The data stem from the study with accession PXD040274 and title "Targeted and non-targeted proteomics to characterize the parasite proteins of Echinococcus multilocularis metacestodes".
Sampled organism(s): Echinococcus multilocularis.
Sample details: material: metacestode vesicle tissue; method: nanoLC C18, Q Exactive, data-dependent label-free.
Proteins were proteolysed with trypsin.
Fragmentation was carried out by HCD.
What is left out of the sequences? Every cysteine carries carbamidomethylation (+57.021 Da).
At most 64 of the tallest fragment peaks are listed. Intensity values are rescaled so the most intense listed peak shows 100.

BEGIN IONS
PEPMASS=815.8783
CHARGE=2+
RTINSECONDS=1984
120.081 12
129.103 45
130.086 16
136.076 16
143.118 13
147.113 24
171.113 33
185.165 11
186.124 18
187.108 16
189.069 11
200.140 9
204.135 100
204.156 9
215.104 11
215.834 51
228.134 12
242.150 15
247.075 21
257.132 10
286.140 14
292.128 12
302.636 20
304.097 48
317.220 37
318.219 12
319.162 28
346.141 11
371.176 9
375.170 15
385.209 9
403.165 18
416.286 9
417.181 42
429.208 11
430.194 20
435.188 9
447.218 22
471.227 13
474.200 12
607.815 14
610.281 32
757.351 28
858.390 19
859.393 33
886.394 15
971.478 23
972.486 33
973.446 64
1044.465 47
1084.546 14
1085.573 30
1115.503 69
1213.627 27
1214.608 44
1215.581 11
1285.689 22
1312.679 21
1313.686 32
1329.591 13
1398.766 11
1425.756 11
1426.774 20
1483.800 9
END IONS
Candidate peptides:
  IGMDVAASEFYQDGK: 99%
Modified residues: none; Formula: C71H107N17O25S; Precursor error: +4.6 ppm; Intensity explained: 50%; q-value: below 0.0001; Source protein: Enolase (EmuJ_000514200, A0A068Y6F2); Location: 242-256; Organism: Echinococcus multilocularis; Observed mass: 1629.742 Da
Matched peaks:
147.113 y1
204.135 y2
319.162 y3
447.218 y4
610.281 y5
757.351 y6
886.394 y7
1044.465 y9
1115.503 y10
1329.591 y12
171.113 b2
417.181 b4
129.103 y1-H2O
130.086 y1-NH3
186.124 y2-H2O
187.108 y2-NH3
429.208 y4-H2O
430.194 y4-NH3
435.188 y7-NH3²⁺
143.118 a2
242.150 int(VAA)
286.140 int(DVA)
304.097 int(GMD)
346.141 int(MDV)
403.165 int(GMDV)
120.081 immonium F
136.076 immonium Y
Likely also present: GLGTREEDIIQVIGK, 2+, precursor 814.45. Ions: b3 228.134, y3 317.220, y4 416.286, b8 858.390, b9 971.478